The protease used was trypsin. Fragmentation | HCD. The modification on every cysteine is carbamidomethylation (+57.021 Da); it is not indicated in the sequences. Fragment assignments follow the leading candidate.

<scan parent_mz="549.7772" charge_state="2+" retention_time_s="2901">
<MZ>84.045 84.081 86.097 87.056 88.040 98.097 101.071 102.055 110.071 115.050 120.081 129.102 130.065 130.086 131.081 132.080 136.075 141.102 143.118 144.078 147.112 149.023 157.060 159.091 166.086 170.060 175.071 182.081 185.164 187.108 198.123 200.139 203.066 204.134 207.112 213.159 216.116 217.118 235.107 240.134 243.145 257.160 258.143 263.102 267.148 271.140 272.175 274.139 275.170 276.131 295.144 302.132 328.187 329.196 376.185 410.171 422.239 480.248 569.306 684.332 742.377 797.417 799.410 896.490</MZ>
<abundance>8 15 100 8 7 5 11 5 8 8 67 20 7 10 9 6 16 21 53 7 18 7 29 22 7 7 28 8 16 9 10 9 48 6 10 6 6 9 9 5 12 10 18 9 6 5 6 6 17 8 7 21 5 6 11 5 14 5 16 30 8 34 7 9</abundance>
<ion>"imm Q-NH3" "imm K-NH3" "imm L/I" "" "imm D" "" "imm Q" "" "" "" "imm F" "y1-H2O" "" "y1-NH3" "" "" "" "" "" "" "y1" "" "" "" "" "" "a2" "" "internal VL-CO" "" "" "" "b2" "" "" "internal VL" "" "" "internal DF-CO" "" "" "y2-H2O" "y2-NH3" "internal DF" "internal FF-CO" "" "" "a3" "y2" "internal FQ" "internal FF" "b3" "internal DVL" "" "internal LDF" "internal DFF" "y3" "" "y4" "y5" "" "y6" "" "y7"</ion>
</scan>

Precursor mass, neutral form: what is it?
1097.540 Da, which is the difference m/z − 1.00728 multiplied by 2.

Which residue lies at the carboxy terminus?
Lysine [K].

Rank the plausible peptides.
SDVLDFFQK
Estimated confidence: 0.99
Other possibilities: none in contention

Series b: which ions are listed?
b2 and b3.